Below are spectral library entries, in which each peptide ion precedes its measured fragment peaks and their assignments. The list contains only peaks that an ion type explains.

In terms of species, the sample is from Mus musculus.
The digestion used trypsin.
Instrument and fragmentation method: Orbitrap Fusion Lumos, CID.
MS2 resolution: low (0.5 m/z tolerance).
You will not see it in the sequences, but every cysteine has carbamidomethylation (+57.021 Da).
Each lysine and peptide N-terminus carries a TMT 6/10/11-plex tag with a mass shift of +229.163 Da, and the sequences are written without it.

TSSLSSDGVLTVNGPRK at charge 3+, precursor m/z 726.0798
635.59	100 <y10^2>
780.19	23 <y13^2>
800.51	26 <y5>
801.67	14 <y5 iso1>
880.14	14 <y15^2>
907.53	36 <b7>
923.57	23 <y16^2>
964.53	17 <b8>
1000.73	14 <y7>
Match confidence: 0.98